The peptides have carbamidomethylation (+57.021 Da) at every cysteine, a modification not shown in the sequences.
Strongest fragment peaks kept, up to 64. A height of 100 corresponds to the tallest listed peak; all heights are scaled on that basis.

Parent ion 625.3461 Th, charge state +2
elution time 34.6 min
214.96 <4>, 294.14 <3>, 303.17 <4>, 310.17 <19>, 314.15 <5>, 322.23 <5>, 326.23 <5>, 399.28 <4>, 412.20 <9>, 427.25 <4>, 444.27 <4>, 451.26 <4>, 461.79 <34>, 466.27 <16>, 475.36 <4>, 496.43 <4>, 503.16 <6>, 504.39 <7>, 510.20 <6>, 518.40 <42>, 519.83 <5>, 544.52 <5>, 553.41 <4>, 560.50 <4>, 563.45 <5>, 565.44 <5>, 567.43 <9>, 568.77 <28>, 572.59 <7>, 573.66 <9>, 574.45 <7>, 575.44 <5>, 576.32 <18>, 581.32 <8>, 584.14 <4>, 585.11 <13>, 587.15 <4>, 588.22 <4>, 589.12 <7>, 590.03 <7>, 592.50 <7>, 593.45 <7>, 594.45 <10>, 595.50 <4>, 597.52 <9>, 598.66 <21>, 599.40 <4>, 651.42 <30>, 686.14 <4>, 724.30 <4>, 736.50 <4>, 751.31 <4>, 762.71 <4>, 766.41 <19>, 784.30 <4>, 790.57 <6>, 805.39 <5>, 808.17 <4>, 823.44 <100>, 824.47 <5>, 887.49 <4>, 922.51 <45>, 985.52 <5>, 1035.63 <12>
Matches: {"LTIVGDGKYGAR": "very high"}
Cleavages seen: 9 of 11 | Order taken from the database: G10-R12
Peak assignments:
214.96 <4> <n/a>, 294.14 <3> <n/a>, 303.17 <4> <y3>, 310.17 <19> <b3-H2O>, 314.15 <5> <n/a>, 322.23 <5> <n/a>, 326.23 <5> <y6²⁺>, 399.28 <4> <a4>, 412.20 <9> <y8²⁺>, 427.25 <4> <b4>, 444.27 <4> <n/a>, 451.26 <4> <n/a>, 461.79 <34> <y9²⁺>, 466.27 <16> <y4>, 475.36 <4> <n/a>, 496.43 <4> <n/a>, 503.16 <6> <n/a>, 504.39 <7> <n/a>, 510.20 <6> <n/a>, 518.40 <42> <y10²⁺>, 519.83 <5> <n/a>, 544.52 <5> <n/a>, 553.41 <4> <n/a>, 560.50 <4> <n/a>, 563.45 <5> <n/a>, 565.44 <5> <n/a>, 567.43 <9> <n/a>, 568.77 <28> <y11²⁺>, 572.59 <7> <n/a>, 573.66 <9> <n/a>, 574.45 <7> <n/a>, 575.44 <5> <n/a>, 576.32 <18> <y5-H2O>, 581.32 <8> <b6-H2O>, 584.14 <4> <n/a>, 585.11 <13> <n/a>, 587.15 <4> <n/a>, 588.22 <4> <n/a>, 589.12 <7> <n/a>, 590.03 <7> <n/a>, 592.50 <7> <n/a>, 593.45 <7> <n/a>, 594.45 <10> <y5>, 595.50 <4> <y5+i>, 597.52 <9> <n/a>, 598.66 <21> <n/a>, 599.40 <4> <b6>, 651.42 <30> <y6>, 686.14 <4> <n/a>, 724.30 <4> <n/a>, 736.50 <4> <n/a>, 751.31 <4> <n/a>, 762.71 <4> <n/a>, 766.41 <19> <y7>, 784.30 <4> <n/a>, 790.57 <6> <n/a>, 805.39 <5> <y8-H2O>, 808.17 <4> <n/a>, 823.44 <100> <y8>, 824.47 <5> <y8+i>, 887.49 <4> <n/a>, 922.51 <45> <y9>, 985.52 <5> <n/a>, 1035.63 <12> <y10>

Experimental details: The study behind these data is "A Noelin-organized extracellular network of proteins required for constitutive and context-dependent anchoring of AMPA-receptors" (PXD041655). Species listed for the study: Mus musculus and Rattus norvegicus. The sample: method: Orbitrap Elite, nanoLC-MS/MS, CID top-10, positive; genotype: wild type; treatment: affinity purification with anti-GluA1-4 antibody mix. Enzymatic digestion was performed using trypsin. Fragmentation | CID. The fragment scans are low resolution (about ±0.5 m/z).